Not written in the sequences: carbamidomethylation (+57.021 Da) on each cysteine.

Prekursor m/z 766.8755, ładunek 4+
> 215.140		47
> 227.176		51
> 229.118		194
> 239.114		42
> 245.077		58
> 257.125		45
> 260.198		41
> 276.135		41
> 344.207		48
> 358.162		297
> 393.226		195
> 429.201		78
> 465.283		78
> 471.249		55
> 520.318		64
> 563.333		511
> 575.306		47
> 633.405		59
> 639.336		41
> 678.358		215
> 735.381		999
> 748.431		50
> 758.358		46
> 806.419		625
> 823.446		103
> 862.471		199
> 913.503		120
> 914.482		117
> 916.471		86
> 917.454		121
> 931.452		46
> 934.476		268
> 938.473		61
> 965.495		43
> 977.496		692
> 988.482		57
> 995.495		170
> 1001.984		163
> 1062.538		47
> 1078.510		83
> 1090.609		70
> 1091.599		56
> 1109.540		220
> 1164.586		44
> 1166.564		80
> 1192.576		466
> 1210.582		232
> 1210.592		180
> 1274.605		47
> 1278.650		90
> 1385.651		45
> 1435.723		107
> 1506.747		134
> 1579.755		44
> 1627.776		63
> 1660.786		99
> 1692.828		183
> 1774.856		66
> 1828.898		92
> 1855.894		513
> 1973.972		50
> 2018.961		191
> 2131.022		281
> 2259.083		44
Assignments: 393.226 -> y3, 563.333 -> y5, 678.358 -> y6, 735.381 -> y7, 806.419 -> y8, 934.476 -> y9, 1062.538 -> y10, 229.118 -> b2, 358.162 -> b3, 471.249 -> b4, 758.358 -> b7, 1435.723 -> b13, 1506.747 -> b14, 1692.828 -> b15, 1855.894 -> b16, 1001.984 -> b17²⁺, 2131.022 -> b18, 2259.083 -> b19, 917.454 -> y9-NH3, 1192.576 -> y11-NH3, 245.077 -> int(DE), 257.125 -> int(QQ), 276.135 -> int(FQ), 429.201 -> int(DEIA)
Rank 1: IDEIATDVDKTPHAWYFQQAGN[+0.9840]GIFAR
Certainty: near certain, 99%
Lower-ranked matches: none found
Modified residues: deamidation on N22
Formula: C139H202N36O43
Theoretical neutral mass: 3063.4726 Da
Bonds covered: 15 of 26
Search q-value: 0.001
Organism: Enterobacter cloacae
Observed mass: 3063.473 Da
Residues whose order the peaks leave open: I1-D2, A5-D7, V8-H13, G23-I24, F25-R27

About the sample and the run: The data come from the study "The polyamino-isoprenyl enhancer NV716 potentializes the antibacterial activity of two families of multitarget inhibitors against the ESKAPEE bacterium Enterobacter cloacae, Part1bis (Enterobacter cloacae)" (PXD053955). Sample species: Enterobacter cloacae. Recorded for this sample: strain: ATCC 23355; material: cell lysate; extract: streptavidin enrichment of click-labelled proteins. For digestion, trypsin was used. These spectra were measured on Q Exactive Plus. Multiply charged fragments may be listed at their singly charged m/z, since the data were charge-deconvoluted.